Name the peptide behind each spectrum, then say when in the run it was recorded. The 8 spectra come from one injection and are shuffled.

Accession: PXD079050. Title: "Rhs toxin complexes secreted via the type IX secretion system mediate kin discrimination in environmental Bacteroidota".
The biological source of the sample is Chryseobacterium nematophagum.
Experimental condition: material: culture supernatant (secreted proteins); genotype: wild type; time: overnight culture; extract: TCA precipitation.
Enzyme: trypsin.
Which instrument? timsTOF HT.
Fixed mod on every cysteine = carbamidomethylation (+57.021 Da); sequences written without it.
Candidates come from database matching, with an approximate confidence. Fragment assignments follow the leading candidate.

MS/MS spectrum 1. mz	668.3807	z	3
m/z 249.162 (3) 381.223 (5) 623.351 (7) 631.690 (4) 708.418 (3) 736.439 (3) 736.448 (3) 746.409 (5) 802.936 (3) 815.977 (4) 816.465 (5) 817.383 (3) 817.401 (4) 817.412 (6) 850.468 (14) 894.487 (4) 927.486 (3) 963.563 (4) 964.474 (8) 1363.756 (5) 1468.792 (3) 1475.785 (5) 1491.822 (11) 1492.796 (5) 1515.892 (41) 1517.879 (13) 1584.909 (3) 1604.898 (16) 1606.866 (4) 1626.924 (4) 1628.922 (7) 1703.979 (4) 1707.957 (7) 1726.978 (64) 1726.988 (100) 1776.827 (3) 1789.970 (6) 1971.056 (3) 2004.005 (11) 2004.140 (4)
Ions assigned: 381.223: y3 +PHK, 623.351: y5 +EL, 736.439: y6 +I, 850.468: y7 +N, 963.563: y8 +L, 1515.892: y13, 1726.988: y15 +PN, 927.486: b8, 1363.756: b12-NH3, 1491.822: b13-H2O, 1492.796: b13-NH3, 746.409: b13-H2O^2, 1604.898: b14-H2O, 249.162: a2
Plausible peptides:
1. IYPNPVKDLLNIELPHK	confident, 99%
Retention time: 56.5 min

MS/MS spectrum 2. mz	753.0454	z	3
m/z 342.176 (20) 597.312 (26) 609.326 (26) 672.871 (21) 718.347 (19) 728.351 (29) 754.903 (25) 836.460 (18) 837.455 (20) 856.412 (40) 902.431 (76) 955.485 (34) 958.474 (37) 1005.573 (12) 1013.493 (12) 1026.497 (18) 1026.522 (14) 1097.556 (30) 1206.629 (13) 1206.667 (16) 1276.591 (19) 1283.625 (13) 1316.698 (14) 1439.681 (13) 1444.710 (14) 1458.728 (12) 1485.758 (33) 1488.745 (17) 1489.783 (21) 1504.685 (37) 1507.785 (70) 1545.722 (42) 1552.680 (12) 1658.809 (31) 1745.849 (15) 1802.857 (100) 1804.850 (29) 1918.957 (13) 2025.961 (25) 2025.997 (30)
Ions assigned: 597.312: y5, 728.351: y6 +M, 856.412: y7 +Q, 955.485: y8 +V, 1026.522: y9 +A, 1097.556: y10 +A, 1545.722: y14, 1658.809: y15 +L, 1745.849: y16 +S, 1802.857: y17 +G, 958.474: y18^2 +I, 342.176: b3 +VNQ, 2025.997: y19-H2O, 1013.493: y19-H2O^2
Plausible peptides:
1. VNQIGSLSETMAAVQMAQHNK	confident, 99%
Retention time: 42.6 min

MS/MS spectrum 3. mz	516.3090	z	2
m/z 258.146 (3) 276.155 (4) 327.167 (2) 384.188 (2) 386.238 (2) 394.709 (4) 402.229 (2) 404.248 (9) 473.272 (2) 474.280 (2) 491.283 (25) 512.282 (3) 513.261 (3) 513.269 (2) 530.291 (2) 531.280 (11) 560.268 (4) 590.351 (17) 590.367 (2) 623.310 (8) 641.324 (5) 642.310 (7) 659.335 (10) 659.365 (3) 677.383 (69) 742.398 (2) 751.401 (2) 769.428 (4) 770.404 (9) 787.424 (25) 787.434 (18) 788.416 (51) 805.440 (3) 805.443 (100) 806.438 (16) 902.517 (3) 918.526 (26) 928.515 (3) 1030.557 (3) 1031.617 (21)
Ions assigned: 276.155: y2 +EK, 404.248: y3 +K, 491.283: y4 +S, 590.351: y5 +V, 677.383: y6 +S, 805.443: y7 +Q, 918.526: y8 +I, 258.146: y2-H2O, 386.238: y3-H2O, 473.272: y4-H2O, 787.434: y7-H2O, 788.416: y7-NH3, 394.709: y7-NH3^2, 1031.617: precursor
Plausible peptides:
1. LIQSVSKEK	confident, 99%
Retention time: 18.1 min

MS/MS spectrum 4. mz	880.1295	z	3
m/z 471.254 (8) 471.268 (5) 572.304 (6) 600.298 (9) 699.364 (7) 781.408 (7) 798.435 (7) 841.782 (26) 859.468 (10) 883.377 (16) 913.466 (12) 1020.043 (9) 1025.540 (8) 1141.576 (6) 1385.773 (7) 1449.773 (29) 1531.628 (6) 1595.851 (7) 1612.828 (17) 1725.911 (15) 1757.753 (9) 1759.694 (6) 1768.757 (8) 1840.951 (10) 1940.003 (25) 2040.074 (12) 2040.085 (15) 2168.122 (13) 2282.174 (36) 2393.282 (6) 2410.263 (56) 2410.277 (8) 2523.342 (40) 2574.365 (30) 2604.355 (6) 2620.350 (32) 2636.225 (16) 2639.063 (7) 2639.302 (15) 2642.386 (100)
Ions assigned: 781.408: y7, 1449.773: y13, 1612.828: y14 +Y, 1725.911: y15 +I, 1840.951: y16 +D, 1940.003: y17 +V, 1020.043: y18^2 +V, 2168.122: y19 +E, 2282.174: y20 +N, 1141.576: y20^2, 2410.263: y21 +K, 2523.342: y22 +I, 841.782: y22^3, 471.254: b4, 600.298: b5 +E, 699.364: b6 +V, 798.435: b7 +V, 913.466: b8 +D, 1385.773: y13-CH4SO, 2040.074: b18-CH4SO, 572.304: a5
Plausible peptides:
1. DIKNEVVDIYPTQVKDVM(ox)TISSK	confident, 99%
Retention time: 41.8 min

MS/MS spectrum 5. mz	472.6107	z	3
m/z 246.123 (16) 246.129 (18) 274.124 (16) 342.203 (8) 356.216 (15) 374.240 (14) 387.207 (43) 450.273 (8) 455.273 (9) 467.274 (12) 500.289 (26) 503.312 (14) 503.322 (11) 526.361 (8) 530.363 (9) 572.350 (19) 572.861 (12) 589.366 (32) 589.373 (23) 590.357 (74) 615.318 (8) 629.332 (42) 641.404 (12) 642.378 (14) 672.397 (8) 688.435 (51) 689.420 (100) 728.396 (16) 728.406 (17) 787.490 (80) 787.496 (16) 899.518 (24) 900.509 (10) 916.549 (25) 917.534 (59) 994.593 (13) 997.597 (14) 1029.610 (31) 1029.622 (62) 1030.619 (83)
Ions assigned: 374.240: y3 +VQK, 589.366: y5 +SK, 688.435: y6 +V, 787.496: y7 +V, 916.549: y8 +E, 1029.622: y9 +L, 274.124: b2 +CI, 387.207: b3 +L, 500.289: b4 +L, 629.332: b5 +E, 728.396: b6 +V, 572.350: y5-NH3, 899.518: y8-NH3, 246.129: a2, 342.203: int LEV, 356.216: int LLE
Plausible peptides:
1. CILLEVVSKVQK	probable, 90%
Retention time: 46.8 min

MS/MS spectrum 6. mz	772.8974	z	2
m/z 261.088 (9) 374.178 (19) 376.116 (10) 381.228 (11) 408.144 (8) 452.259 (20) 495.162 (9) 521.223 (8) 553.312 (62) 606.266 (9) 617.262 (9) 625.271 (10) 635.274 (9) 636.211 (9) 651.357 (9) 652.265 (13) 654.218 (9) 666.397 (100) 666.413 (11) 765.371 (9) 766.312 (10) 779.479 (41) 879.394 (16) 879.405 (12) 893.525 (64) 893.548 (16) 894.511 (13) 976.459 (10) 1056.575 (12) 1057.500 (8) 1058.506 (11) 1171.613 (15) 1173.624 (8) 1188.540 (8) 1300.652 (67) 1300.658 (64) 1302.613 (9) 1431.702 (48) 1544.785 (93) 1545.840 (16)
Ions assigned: 381.228: y3 +HPK, 452.259: y4 +A, 553.312: y5 +T, 666.397: y6 +I, 779.479: y7 +L, 893.525: y8 +N, 1056.575: y9 +Y, 1171.613: y10 +D, 1300.652: y11 +E, 1431.702: y12 +M, 374.178: b3 +LME, 652.265: b5 +DY, 766.312: b6 +N, 879.394: b7 +L, 1544.785: precursor, 376.116: int MED, 408.144: int EDY
Plausible peptides:
1. LMEDYNLITAHPK	confident, 99%
Retention time: 34.7 min

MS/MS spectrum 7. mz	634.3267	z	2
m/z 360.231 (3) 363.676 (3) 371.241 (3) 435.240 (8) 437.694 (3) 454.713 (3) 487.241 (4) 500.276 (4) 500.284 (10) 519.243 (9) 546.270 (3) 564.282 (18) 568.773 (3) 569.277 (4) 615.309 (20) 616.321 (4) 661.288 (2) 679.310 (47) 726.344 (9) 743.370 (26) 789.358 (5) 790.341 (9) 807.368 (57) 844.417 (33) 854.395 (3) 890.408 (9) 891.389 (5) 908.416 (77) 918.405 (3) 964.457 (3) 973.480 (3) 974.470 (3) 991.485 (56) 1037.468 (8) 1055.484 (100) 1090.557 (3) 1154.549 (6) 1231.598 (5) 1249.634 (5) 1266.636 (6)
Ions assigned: 435.240: y3 +LM(ox)R, 564.282: y4 +E, 679.310: y5 +D, 807.368: y6 +Q, 908.416: y7 +T, 454.713: y7^2, 1055.484: y8 +F, 1154.549: y9 +V, 360.231: b3 +LVF, 371.241: y3-CH4SO, 500.284: y4-CH4SO, 546.270: y4-H2O, 615.309: y5-CH4SO, 743.370: y6-CH4SO, 789.358: y6-H2O, 790.341: y6-NH3, 844.417: y7-CH4SO, 890.408: y7-H2O, 891.389: y7-NH3, 991.485: y8-CH4SO, 1037.468: y8-H2O, 519.243: y8-H2O^2, 1090.557: y9-CH4SO, 568.773: y9-H2O^2
Plausible peptides:
1. LVFTQDELM(ox)R	confident, 99%
Retention time: 35.1 min

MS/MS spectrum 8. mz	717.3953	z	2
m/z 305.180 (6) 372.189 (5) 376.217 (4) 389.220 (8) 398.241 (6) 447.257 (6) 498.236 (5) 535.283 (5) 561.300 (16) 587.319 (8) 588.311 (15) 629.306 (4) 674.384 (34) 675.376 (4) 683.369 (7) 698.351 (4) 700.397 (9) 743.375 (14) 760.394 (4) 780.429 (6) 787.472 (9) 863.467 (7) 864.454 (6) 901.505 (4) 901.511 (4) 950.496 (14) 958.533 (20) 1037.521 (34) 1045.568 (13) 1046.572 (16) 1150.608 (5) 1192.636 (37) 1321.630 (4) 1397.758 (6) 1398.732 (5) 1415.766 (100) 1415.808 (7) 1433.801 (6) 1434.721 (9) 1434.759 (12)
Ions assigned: 305.180: y3 +SAK, 376.217: y4 +A, 447.257: y5 +A, 561.300: y6 +N, 674.384: y7 +L, 787.472: y8 +I, 901.511: y9 +N, 958.533: y10 +G, 1045.568: y11 +S, 1192.636: y12 +F, 389.220: b3 +QLF, 760.394: b7, 588.311: y12-NH3^2, 372.189: b3-NH3, 629.306: b6-H2O, 743.375: b7-NH3, 398.241: int GNIL, 1046.572: y11 13C
Plausible peptides:
1. QLFSGNILNAASAK	confident, 99%
Retention time: 43.9 min